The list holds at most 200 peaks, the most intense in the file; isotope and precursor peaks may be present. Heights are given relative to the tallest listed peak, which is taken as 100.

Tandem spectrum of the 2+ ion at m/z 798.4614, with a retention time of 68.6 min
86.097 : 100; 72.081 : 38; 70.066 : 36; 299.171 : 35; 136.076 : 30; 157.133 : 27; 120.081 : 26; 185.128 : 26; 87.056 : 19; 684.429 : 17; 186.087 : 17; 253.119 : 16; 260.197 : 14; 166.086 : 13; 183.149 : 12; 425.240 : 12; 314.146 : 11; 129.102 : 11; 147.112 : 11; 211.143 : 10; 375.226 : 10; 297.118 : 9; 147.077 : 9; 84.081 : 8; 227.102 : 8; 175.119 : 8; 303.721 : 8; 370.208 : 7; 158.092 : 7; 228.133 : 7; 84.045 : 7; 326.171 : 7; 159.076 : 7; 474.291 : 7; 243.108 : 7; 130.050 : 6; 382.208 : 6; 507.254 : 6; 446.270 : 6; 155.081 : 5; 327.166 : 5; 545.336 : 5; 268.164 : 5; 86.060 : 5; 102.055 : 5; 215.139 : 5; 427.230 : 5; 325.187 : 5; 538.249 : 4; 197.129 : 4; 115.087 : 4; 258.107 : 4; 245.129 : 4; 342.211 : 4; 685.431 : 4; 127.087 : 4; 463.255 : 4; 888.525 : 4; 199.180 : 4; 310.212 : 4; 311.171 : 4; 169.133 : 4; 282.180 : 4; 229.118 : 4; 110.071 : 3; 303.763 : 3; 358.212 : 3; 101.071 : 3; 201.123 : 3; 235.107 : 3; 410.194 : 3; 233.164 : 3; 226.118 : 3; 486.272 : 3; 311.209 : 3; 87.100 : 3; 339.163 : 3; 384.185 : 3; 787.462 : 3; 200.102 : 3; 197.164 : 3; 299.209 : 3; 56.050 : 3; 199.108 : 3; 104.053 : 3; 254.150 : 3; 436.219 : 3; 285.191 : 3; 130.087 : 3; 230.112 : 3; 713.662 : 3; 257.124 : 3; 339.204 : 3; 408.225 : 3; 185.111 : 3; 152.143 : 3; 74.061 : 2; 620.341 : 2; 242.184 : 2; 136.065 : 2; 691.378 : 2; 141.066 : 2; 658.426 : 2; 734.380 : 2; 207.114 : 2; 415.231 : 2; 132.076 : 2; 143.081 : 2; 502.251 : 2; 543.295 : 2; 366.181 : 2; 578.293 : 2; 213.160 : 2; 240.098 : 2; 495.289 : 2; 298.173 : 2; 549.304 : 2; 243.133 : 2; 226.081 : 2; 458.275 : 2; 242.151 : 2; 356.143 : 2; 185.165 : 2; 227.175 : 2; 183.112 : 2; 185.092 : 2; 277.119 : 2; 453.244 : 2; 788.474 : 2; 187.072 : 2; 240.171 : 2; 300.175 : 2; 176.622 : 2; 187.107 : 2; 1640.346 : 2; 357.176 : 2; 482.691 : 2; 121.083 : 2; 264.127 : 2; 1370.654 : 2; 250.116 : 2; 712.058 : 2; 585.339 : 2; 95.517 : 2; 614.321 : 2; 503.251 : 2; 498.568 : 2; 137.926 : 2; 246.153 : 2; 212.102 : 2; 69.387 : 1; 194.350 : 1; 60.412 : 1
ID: ALNAGPLAGFPLVDLK
Estimated confidence: 0.99
Calculated monoisotopic mass: 1594.9083 Da; Explained intensity: 60%; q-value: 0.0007; Protein: Elongation factor G (fusA, A0A3F3HA15); Species: Fructobacillus tropaeoli; Observed mass: 1594.908 Da; Order not fixed by the main ion series: A1-L2, P6-A8, G9-F10, P11-L12
Identified fragments: 86.097 immonium L/I | 72.081 immonium V | 70.066 immonium P | 299.171 b3 | 157.133 a2 | 120.081 immonium F | 185.128 b2 | 87.056 immonium N | 684.429 y6 | 186.087 int. NA | 260.197 y2 | 183.149 int. PL-CO | 425.240 int. PLVD | 129.102 y1-H2O | 147.112 y1 | 211.143 int. PL | 375.226 y3 | 84.081 immonium K-NH3 | 370.208 b4 | 158.092 int. NA-CO | 228.133 int. LN | 474.291 y4 | 243.108 int. NAG | 507.254 b6-NH3 | 155.081 int. GP | 268.164 int. GPL | 427.230 b5 | 245.129 int. FP | 342.211 a4 | 685.431 y6 isotope | 127.087 int. GP-CO | 888.525 y8 | 310.212 int. PLV | 282.180 int. PLA | 229.118 int. DL | 358.212 int. FPL | 201.123 int. DL-CO | 226.118 int. AGP | 486.272 int. PLAGF | 87.100 immonium L/I isotope | 130.087 y1-NH3 | 339.204 int. AGPL | 620.341 b7-NH3 | 242.184 y2-H2O | 691.378 b8-NH3 | 415.231 int. GFPL | 213.160 int. LV | 242.151 int. LAG | 185.165 int. LV-CO | 300.175 b3 isotope | 121.083 immonium F isotope

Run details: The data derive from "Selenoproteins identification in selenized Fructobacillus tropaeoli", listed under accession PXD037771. Species of origin: Fructobacillus tropaeoli. Recorded for this sample: strain: CRL 2034; material: cell-free extract; medium: MRSf; time: 24 h growth; extract: size-exclusion chromatography selenium peak fraction, trypsin digest. The proteins were cleaved with trypsin. Instrument and fragmentation method: Q Exactive HF, HCD.